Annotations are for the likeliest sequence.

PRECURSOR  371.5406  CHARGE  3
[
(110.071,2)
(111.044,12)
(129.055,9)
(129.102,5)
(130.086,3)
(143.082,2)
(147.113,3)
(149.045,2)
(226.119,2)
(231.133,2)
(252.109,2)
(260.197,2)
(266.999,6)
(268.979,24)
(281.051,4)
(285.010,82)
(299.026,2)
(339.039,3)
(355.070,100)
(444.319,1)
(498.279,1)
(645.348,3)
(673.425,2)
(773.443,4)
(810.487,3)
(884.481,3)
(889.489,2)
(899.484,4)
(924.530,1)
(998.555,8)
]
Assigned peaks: H immonium (110.071), y1-H2O (129.102), y1-NH3 (130.086), y1 (147.113), y2 (260.197), y4 (444.319), y6 (673.425), y7 (810.487), y8 (924.530)
First choice: STNHTQALLK
Chance of being right: 90%
Other contenders: none
Monoisotopic mass: 1111.5986 Da
Mass error: +1.3 ppm
Explained intensity: 7%
Backbone bonds with an ion: 6 of 9
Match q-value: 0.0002
Protein: Protein NYNRIN (NYNRIN, Q9P2P1)
Taxon: Homo sapiens
Observed mass: 1111.600 Da

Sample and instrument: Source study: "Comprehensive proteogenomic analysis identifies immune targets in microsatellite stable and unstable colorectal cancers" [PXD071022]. Sampled organism(s): Homo sapiens. Sample details: material: primary tumor tissue (colon); clinical group: gastrointestinal stromal tumor; extract: HLA class I peptides (W6/32 immunoprecipitation). Note that the peptides were measured with no protease digestion. The spectra were recorded on Orbitrap Ascend.